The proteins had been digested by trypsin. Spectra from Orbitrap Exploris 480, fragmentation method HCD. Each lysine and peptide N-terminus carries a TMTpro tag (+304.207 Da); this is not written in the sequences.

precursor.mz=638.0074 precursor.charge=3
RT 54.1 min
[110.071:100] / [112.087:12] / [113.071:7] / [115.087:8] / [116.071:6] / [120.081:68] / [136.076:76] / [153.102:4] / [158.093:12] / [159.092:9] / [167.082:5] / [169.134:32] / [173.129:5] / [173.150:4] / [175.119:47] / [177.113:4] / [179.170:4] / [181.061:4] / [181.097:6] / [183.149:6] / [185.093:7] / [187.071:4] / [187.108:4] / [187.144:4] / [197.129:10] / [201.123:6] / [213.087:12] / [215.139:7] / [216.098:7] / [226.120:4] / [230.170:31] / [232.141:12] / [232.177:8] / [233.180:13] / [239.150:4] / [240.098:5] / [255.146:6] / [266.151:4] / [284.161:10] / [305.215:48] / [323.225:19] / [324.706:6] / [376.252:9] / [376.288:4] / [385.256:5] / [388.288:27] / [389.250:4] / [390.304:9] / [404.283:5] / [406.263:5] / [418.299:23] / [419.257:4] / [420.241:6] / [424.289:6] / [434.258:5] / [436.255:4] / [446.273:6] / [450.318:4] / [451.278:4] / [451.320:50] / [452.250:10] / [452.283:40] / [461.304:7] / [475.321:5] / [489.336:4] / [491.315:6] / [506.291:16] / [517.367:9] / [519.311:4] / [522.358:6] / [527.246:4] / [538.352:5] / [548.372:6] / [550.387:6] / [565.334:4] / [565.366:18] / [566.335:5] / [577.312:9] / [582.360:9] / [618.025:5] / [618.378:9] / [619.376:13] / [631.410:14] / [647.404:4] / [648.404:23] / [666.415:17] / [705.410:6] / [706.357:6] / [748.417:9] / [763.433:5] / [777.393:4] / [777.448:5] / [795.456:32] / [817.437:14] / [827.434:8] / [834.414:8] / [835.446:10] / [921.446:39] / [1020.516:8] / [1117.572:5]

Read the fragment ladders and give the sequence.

The neutral mass of the precursor (m/z 638.0074, 3+) is 1911.000 Da.

y series, read from the C-terminus, starting from water plus a proton (19.018):
y1 175.119: +156.101 = R
y3 389.250: +214.131 = possibly L/I + T (order not shown)
y4 446.273: +57.023 = G
y5 577.312: +131.039 = M
y6 706.357: +129.045 = E
y7 777.393: +71.036 = A
y8 834.414: +57.021 = G
y9 921.446: +87.032 = S
y10 1020.516: +99.070 = V
y11 1117.572: +97.056 = P
Remaining mass between the last y ion and MH+: 794.44 = residues not identified by this step

b series | from N-terminus | start H+ (1.007):
b1 452.283: +451.276 = F with the terminal +304.21
b2 565.366: +113.083 = L/I
b3 666.415: +101.049 = T
b4 795.456: +129.041 = E

Sequence with mass gaps: FLTEPVSGAEMG[gap 214.131]R. L is written for L/I.

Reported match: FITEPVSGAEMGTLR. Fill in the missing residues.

TL weighs 214.132, for the gap of 214.131.
The peptide's calculated mass is 1911.010 Da.

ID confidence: confident
Matched peaks: Imm-R-NH3 (112.087), Imm-F (120.081), y1-NH3 (158.093), y1 (175.119), internal-SGA (216.098), internal-PVS-H2O (266.151), internal-PVS (284.161), cleaved tag (305.215), y3 (389.250), a1 (424.289), y4 (446.273), b1 (452.283), b2 (565.366), y5 (577.312), b3-H2O (648.404), b3 (666.415), y6 (706.357), y7 (777.393), b4-H2O (777.448), b4 (795.456), y8 (834.414), y9 (921.446), y10 (1020.516), y11 (1117.572)